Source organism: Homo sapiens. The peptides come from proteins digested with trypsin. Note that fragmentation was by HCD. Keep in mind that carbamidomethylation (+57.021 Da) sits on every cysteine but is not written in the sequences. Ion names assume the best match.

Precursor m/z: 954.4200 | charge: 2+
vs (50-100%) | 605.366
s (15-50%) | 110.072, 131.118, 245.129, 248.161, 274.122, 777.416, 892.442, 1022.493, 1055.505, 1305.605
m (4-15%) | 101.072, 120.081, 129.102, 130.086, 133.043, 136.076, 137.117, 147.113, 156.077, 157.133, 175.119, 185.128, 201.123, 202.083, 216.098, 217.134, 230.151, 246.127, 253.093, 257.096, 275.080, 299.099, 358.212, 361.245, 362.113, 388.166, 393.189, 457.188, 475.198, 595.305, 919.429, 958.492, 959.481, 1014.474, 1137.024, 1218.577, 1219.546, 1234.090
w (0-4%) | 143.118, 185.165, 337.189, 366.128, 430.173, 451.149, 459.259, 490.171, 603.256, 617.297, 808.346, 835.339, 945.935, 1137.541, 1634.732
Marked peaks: y5 at 605.366 | b2 at 274.122 | y8 at 892.442 | y2 at 248.161 | y9 at 1055.505 | y11 at 1305.605 | y7 at 777.416 | internal PF at 245.129 | y10 at 1218.577 | internal CN at 275.080 | y3 at 361.245 | y1 at 147.113 | y1-H2O at 129.102 | Imm-Y at 136.076 | a2 at 246.127 | internal CNS at 362.113 | internal PFI at 358.212 | b3 at 388.166 | b4 at 475.198 | Imm-F at 120.081 | internal NS at 202.083 | Imm-Q at 101.072 | internal SQ at 216.098 | y2-H2O at 230.151 | y1-NH3 at 130.086 | internal PF-CO at 217.134 | Imm-C(cam) at 133.043 | b4-H2O at 457.188 | y14 at 1634.732 | b7-H2O at 835.339 | internal CNSQ at 490.171 | b5 at 603.256 | internal YN[Deamidated]GD at 451.149 | internal PFIT at 459.259
Call: LCNSQSYYN[Deamidated]GDPFITK (prob. 0.90)
Precursor error: -8.0 ppm; Source protein: Granzyme K (GZMK, P49863); Species: Homo sapiens